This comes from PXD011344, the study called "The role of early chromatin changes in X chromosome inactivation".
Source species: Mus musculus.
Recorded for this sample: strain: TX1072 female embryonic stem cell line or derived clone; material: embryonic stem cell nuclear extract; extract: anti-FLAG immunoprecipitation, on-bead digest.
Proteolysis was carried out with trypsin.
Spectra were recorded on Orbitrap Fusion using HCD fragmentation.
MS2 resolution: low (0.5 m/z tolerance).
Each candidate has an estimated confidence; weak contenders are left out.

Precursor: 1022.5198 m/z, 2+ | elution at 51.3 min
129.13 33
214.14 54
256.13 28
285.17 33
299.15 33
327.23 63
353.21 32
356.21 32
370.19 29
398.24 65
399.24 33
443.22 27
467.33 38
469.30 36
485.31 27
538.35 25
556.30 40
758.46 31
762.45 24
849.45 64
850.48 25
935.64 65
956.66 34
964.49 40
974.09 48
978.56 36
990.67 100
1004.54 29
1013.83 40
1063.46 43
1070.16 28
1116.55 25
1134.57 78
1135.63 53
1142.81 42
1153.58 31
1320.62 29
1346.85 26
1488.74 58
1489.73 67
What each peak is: 762.45 y7, 849.45 y8 +S, 964.49 y9 +D, 1063.46 y10 +V, 1134.57 y11 +A, 1320.62 y13 +SV, 1488.74 y15 +PA, 214.14 b3 +AAA, 327.23 b4 +L, 398.24 b5 +A, 469.30 b6 +A, 556.30 b7 +S, 1116.55 y11-H2O, 538.35 b7-H2O, 370.19 a5, 1013.83 precursor-H2O++, 850.48 y8 13C, 1135.63 y11 13C
Candidate: AAALAASPASVAVDSGSELNSR
Match confidence: near certain, 99%
Other candidates: none close
Chemical formula: C84H142N26O33; Theoretical neutral mass: 2043.0233 Da; Intensity explained: 48%; Bond coverage: 11 of 21; Measured neutral mass: 2043.025 Da; Residues the ladder does not order: P8-A9, S10-V11, G16-R22